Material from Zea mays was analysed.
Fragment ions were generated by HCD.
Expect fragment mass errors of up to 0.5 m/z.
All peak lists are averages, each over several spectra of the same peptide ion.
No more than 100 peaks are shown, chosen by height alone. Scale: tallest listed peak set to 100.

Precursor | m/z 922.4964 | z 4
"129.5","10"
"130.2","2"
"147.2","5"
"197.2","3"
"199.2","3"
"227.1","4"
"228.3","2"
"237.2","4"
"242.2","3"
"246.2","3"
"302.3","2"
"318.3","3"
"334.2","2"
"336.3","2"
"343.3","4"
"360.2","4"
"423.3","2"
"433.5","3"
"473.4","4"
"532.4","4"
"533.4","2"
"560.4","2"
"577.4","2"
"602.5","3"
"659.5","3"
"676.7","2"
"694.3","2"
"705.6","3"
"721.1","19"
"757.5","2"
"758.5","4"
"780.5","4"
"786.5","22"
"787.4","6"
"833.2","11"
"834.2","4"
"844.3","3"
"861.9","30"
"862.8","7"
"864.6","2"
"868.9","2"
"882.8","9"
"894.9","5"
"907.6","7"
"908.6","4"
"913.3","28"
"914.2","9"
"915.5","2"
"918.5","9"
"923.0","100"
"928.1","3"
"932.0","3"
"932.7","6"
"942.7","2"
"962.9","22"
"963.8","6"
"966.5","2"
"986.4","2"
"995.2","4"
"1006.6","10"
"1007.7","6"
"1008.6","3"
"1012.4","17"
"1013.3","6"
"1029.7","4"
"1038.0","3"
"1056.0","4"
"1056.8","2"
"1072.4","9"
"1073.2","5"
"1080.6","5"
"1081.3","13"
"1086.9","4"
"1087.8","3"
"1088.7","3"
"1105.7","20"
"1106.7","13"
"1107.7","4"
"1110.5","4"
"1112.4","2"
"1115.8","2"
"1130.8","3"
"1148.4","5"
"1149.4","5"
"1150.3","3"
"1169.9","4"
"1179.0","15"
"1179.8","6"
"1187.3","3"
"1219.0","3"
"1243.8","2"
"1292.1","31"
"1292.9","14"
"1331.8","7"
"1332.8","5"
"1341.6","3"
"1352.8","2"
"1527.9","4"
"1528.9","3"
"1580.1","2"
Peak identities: 1292.1 -> y23++; 861.9 -> y23+++; 913.3 -> y16++; 786.5 -> y21+++; 962.9 -> y17++; 1105.7 -> b10; 721.1 -> y19+++; 1012.4 -> y18++; 1179.0 -> y21++; 1106.7 -> b10 iso1; 833.2 -> b15++; 1006.6 -> b9; 882.8 -> b16++; 1072.4 -> b29+++ or y19-NH3++; 1331.8 -> b12; 907.6 -> b8; 1007.7 -> b9 iso1; 1080.6 -> y19++; 894.9 -> y24+++; 1148.4 -> b31+++; 1332.8 -> b12 iso1; 147.2 -> y1; 1527.9 -> b14; 343.3 -> b3; 360.2 -> y3; 237.2 -> y4++; 908.6 -> b8 iso1; 473.4 -> y4; 1169.9 -> y21-H2O++; 995.2 -> y27+++; 758.5 -> y13++; 932.0 -> b17++; 246.2 -> y2; 1528.9 -> b14 iso1; 1187.3 -> y32+++; 1341.6 -> y24++; 705.6 -> b6; 844.3 -> y7; 602.5 -> y5; 1038.0 -> y28+++; 242.2 -> b2; 560.4 -> b5-NH3; 577.4 -> b5; 986.4 -> b27+++; 1115.8 -> y30+++; 864.6 -> y15++
Hits:
  KLTSFQSDVVPEPVHVVPVIERGEEALEEINVK - 99%
Modifications: none; Formula: C165H268N42O53; Share of listed intensity explained: 55%; Order taken from the database: S4-F5, S7-D8, P11-E12, P13-V14, V19-I20, E21-A26